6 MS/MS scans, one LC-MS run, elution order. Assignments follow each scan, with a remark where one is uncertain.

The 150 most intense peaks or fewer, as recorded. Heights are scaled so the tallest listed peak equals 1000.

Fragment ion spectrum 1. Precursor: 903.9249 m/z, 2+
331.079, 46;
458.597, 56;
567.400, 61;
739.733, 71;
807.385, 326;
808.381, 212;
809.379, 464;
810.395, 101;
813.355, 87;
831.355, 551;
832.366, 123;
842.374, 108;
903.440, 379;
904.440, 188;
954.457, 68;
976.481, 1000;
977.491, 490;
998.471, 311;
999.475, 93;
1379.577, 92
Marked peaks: nothing assigned
Shortlist: no confident match

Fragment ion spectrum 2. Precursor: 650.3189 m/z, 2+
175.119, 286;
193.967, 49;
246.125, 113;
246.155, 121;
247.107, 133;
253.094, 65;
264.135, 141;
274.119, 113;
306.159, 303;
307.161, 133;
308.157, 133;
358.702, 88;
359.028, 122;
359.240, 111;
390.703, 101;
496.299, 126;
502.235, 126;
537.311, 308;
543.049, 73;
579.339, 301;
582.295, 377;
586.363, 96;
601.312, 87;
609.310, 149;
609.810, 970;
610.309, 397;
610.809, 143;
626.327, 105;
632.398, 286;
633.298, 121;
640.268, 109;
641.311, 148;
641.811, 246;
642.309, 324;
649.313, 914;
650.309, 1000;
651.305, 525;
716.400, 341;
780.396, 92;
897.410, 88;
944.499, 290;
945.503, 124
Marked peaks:
175.12 y1+
246.16 y2+
264.14 a2+
274.12 b2-H2O+
358.70 y6-CH4SO++
359.24 y3+
390.70 y6++
496.30 y4+
502.24 b4-H2O+
579.34 y5-CH4SO+
640.27 b5-NH3+
641.31 precursor-H2O++
641.81 precursor-NH3++
642.31 precursor-NH3++ iso1
716.40 y6-CH4SO+
780.40 y6+
Shortlist:
#1 QYLDHM(ox)HIAR	likely, 80%
#2 other	unlikely, 20%

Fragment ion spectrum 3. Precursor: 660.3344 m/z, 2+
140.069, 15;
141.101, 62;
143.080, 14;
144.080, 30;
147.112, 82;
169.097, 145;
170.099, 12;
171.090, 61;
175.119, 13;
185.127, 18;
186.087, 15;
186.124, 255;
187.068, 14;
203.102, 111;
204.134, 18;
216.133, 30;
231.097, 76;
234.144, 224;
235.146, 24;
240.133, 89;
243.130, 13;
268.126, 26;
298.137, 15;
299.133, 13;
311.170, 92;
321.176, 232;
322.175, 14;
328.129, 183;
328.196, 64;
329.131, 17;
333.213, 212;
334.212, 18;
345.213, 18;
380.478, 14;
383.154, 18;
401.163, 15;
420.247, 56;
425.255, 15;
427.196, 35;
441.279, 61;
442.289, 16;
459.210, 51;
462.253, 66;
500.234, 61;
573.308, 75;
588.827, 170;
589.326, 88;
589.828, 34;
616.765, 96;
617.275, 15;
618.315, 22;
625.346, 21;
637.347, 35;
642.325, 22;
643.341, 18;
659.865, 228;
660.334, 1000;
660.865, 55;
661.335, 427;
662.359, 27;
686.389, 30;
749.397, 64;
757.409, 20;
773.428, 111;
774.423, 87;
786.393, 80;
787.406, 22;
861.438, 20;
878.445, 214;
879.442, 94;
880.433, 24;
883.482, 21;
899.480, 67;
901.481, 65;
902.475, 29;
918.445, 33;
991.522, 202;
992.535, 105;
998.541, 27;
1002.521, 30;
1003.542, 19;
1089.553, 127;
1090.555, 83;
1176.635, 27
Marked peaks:
175.12 y1+
203.10 a2+
231.10 b2+
328.20 y3-NH3+
401.16 b4-H2O+
573.31 y5+
686.39 y6+
773.43 y7+
883.48 y8-H2O+
901.48 y8+
1002.52 y9+
1089.55 y10+
1090.56 y10+ iso1
Shortlist:
#1 TESTQSLNNGLR	probable, 90%
Share of listed intensity explained: 12%

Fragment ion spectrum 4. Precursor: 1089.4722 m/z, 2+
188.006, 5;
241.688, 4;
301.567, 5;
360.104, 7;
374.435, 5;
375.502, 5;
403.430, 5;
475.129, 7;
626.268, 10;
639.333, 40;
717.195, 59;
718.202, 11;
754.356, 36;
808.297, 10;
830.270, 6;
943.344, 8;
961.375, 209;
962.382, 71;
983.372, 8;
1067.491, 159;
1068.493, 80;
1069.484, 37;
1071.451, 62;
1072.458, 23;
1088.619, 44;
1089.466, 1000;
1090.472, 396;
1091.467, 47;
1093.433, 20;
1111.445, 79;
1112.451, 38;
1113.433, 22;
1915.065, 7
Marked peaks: nothing assigned
Shortlist: no confident match

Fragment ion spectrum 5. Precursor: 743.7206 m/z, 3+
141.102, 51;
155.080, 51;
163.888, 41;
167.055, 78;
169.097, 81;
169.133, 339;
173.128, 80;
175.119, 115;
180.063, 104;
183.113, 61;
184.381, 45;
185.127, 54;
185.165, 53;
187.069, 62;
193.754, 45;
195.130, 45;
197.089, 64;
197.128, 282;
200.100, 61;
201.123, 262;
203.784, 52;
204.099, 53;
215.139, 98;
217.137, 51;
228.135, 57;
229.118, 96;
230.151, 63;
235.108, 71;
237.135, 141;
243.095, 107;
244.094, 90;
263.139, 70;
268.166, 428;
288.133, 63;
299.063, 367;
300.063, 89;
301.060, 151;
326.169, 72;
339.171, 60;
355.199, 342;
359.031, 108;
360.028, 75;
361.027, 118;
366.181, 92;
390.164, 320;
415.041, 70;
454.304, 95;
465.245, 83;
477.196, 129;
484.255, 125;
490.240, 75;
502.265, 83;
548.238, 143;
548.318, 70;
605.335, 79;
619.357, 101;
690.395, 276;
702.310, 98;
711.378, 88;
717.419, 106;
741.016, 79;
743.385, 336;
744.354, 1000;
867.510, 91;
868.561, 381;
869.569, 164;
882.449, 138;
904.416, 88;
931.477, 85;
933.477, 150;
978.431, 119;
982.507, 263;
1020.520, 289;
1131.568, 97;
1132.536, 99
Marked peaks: nothing assigned
Shortlist: unidentified

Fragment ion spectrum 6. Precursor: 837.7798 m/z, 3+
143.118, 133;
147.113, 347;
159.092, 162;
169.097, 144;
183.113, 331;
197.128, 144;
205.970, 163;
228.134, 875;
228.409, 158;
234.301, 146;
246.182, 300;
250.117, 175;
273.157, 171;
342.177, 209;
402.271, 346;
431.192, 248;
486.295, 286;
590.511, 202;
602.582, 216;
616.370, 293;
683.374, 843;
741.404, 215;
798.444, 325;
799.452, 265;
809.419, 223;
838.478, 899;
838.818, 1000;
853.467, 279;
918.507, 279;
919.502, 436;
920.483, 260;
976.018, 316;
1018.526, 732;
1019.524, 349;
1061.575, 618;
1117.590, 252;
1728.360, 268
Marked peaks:
147.11 y1+
228.13 b2+
246.18 y2+
402.27 y4+
431.19 b4-NH3+
616.37 y6+
918.51 y18++
976.02 y19++
1018.53 y10+
1019.52 y10+ iso1
1117.59 y11+
Shortlist:
#1 LNYGLDIQGGLHLVMGVDVDGVVK	probable, 90%
Share of listed intensity explained: 34%

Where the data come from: Recorded for this sample: organism: Bdellovibrio bacteriovorus; material: cells; extract: whole cell extract; method: Q Exactive, HCD, 120 min gradient. The enzyme used for digestion was trypsin. Fragmentation by HCD.